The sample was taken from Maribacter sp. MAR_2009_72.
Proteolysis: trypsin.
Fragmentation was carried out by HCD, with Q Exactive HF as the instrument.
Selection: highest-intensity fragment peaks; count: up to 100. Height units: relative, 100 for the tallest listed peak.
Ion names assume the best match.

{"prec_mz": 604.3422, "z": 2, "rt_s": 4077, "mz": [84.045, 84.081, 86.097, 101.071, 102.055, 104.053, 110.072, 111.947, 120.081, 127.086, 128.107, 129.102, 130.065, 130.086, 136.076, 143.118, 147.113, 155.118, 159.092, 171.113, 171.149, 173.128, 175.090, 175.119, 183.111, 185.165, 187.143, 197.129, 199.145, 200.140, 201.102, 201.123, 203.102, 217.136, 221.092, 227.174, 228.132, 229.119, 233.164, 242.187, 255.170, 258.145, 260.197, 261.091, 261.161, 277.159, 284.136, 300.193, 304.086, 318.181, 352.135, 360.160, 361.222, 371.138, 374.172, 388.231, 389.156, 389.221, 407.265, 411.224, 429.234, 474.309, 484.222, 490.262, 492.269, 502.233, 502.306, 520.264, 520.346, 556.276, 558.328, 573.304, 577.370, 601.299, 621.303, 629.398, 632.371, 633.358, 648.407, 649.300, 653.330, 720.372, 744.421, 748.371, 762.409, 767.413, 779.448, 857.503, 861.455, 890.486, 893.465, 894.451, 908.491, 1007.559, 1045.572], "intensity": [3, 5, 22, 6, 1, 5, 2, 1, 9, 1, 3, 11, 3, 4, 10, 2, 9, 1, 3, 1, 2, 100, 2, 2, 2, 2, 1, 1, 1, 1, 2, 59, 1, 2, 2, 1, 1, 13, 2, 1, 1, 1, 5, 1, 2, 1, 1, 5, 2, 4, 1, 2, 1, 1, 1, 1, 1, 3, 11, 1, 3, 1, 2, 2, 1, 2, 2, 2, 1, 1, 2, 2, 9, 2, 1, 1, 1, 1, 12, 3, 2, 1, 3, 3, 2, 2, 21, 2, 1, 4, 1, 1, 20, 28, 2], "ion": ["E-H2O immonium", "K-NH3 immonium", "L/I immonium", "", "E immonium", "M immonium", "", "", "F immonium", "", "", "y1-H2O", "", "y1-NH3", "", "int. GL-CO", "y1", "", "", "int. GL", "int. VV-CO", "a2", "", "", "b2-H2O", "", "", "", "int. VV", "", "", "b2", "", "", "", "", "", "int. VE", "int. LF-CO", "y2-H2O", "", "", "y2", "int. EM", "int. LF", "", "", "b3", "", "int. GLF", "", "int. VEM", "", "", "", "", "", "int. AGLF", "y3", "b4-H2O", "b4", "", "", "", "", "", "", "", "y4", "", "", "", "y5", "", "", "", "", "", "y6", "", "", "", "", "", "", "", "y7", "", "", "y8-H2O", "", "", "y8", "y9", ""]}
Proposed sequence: TVVEMAGLFIK
Certainty: 0.99
Chemical formula: C56H94N12O15S; Theoretical neutral mass: 1206.6682 Da; Error: +1.3 ppm; Explained intensity: 78%; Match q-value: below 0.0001; Residues whose order the peaks leave open: T1-V2
Probable co-eluting peptide: YGMIDEILVR, charge 2, m/z 604.82; its peaks: 175.119: y1 | 221.092: b2 | 352.135: b3 | 629.398: y5 | 744.421: y6 | 857.503: y7 | 1045.572: y9